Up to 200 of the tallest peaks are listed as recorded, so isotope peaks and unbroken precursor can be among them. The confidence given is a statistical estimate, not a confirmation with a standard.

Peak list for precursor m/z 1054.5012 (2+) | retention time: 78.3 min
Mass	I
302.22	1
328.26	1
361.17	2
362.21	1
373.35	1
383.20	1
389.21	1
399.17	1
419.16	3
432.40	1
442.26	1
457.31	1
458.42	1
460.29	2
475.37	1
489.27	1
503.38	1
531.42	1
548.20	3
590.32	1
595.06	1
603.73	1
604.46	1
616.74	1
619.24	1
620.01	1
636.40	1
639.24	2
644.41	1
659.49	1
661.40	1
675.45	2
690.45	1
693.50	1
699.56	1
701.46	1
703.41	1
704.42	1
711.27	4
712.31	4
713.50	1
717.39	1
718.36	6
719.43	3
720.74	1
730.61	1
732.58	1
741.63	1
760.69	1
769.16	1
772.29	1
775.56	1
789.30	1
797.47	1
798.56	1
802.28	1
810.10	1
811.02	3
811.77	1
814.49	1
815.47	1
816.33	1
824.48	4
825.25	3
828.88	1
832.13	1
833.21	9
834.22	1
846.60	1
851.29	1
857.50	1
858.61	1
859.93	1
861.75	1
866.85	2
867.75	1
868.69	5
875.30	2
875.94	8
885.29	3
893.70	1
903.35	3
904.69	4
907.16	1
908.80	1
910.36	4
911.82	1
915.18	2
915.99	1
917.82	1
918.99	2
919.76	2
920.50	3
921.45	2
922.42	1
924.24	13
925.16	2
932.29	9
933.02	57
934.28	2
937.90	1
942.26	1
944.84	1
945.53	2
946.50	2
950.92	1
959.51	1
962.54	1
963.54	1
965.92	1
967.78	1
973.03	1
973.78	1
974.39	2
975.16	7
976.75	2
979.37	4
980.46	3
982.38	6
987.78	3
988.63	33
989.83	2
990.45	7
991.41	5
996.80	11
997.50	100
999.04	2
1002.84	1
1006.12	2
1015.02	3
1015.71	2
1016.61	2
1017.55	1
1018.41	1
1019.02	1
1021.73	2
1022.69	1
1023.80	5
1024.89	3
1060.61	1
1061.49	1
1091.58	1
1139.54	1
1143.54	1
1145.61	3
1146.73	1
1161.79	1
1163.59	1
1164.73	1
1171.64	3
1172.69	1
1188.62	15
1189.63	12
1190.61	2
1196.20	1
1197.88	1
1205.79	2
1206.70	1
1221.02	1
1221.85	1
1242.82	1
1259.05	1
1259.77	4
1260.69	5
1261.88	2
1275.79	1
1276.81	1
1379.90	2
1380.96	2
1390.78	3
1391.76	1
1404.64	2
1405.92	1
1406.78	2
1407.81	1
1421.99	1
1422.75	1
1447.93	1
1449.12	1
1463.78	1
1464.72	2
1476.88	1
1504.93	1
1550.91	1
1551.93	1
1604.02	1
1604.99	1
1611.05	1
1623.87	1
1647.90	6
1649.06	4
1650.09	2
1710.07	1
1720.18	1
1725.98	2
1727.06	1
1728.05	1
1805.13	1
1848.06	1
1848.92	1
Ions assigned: 718.36 y7, 1021.73 y9 +FR, 833.21 y16^2, 868.69 y17^2 +A, 932.29 y19^2 +GA, 996.80 y20^2 +E, 903.35 b10, 1390.78 b14, 1188.62 y11-17, 1259.77 y12-17, 1647.90 y16-17, 885.29 b10-18, 982.38 b11-18, 719.43 y7 iso1, 1022.69 y9 iso1, 1189.63 y11-17 iso1, 1391.76 b14 iso1, 1649.06 y16-17 iso1
Suggested sequence: DEGAAPSGFAPSFRGGFGRPQ (0.99)
Modified residues: none | Chemical formula: C93H134N28O29 | Monoisotopic mass: 2106.9872 Da | Cleavages seen: 7 of 20 | Species: Schizosaccharomyces pombe | Precursor neutral mass: 2106.988 Da | Residues whose order the peaks leave open: G3-A4, P6-A10, P11-S12, F13-R14, G15-Q21

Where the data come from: Sampled organism(s): Schizosaccharomyces pombe OY26. Experimental condition: strain: oy26; material: whole cell lysate; extract: in-gel digest with AspN. Digestion was done with Asp-N. MS instrument: LTQ Orbitrap Elite | fragmentation: CID. Expect fragment mass errors of up to 0.5 m/z.